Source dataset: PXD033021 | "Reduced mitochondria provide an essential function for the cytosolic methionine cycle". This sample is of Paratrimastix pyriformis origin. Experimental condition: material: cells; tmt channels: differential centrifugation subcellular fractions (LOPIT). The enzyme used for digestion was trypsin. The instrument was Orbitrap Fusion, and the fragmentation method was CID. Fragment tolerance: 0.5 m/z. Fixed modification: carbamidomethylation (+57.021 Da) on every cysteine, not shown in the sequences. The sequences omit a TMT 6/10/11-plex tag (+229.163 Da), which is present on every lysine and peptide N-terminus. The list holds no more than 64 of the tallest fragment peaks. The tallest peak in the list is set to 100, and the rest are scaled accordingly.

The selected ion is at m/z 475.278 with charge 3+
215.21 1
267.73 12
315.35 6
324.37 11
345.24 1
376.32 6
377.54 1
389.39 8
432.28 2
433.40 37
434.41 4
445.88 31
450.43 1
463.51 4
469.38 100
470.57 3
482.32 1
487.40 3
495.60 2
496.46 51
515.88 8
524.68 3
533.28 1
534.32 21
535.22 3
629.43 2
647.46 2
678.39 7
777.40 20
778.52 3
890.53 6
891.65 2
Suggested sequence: N[Deamidated]FEGVLTGK (secure, 98%)
Modifications: deamidation on N1 | Bond coverage: 6 of 8 | Observed mass: 1422.812 Da | Order not shown by the fragments: F2-G4
Marked peaks:
m/z 267.73: y(3)++
m/z 315.35: y(4)-H2O++
m/z 324.37: y(4)++
m/z 345.24: b(1)+
m/z 376.32: y(1)+
m/z 389.39: b(5)++
m/z 433.40: y(2)+
m/z 434.41: y(2)+ M+1
m/z 445.88: b(6)++
m/z 469.38: parent-H2O+++
m/z 487.40: b(7)-H2O++
m/z 496.46: b(7)++
m/z 515.88: b(8)-H2O++
m/z 534.32: y(3)+
m/z 535.22: y(3)+ M+1
m/z 647.46: y(4)+
m/z 678.39: b(4)+
m/z 777.40: b(5)+
m/z 778.52: b(5)+ M+1
m/z 890.53: b(6)+
m/z 891.65: b(6)+ M+1